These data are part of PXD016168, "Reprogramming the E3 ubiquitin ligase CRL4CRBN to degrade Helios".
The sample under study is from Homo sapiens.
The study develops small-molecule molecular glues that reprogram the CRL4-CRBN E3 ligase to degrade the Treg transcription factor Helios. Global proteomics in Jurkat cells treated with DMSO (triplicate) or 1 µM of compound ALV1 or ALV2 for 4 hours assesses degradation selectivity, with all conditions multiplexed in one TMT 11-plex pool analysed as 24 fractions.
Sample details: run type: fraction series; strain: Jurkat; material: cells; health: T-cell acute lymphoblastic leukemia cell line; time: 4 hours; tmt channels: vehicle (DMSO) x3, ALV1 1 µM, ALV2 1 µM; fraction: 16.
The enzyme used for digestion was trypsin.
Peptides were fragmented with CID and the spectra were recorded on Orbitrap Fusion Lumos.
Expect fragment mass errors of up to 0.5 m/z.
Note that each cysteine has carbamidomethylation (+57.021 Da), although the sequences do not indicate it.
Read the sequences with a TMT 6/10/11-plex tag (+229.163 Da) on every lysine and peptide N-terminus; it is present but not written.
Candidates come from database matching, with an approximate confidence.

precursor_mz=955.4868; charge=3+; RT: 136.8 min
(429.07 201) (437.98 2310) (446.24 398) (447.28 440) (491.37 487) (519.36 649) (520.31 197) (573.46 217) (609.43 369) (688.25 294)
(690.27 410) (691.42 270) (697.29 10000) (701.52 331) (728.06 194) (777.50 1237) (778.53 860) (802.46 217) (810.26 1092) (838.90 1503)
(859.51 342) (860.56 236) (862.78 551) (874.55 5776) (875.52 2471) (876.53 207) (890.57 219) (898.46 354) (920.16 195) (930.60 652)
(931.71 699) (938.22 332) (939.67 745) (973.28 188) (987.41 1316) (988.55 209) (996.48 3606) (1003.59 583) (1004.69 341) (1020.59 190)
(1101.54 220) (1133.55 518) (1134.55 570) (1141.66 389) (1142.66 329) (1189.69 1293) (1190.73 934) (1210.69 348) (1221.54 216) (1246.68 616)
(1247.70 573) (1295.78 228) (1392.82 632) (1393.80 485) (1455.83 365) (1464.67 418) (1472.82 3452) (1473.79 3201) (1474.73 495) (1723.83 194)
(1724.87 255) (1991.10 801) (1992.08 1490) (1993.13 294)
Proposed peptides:
1. ETIQGTGSWGPEPPGPGIPPAYSSPR	99%
Modified residues: only the fixed ones; Elemental formula: C126[13C]4H195N32[15N]O40; Calculated mass: 2863.4344 Da; Backbone bonds with an ion: 14 of 25; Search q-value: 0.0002; Protein: Sentrin-specific protease 3 (SENP3, Q9H4L4); Residues: 3-28
Fragment matches: 437.98 (y8 2+) | 446.24 (y4) | 573.46 (b3) | 609.43 (y5) | 697.29 (y14 2+) | 701.52 (b4) | 777.50 (y7) | 810.26 (y16 2+) | 838.90 (y17 2+) | 859.51 (b6) | 860.56 (b6 isotope) | 874.55 (y8) | 875.52 (y8 isotope) | 930.60 (b17-H2O 2+) | 931.71 (y18 2+) | 939.67 (b17 2+) | 996.48 (b18 2+) | 1141.66 (y11) | 1142.66 (y11 isotope) | 1189.69 (b9) | 1190.73 (b9 isotope) | 1246.68 (b10) | 1247.70 (b10 isotope) | 1295.78 (y13) | 1392.82 (y14) | 1393.80 (y14 isotope) | 1455.83 (b12-NH3) | 1472.82 (b12) | 1473.79 (b12 isotope) | 1723.83 (b15) | 1724.87 (b15 isotope) | 1991.10 (b18)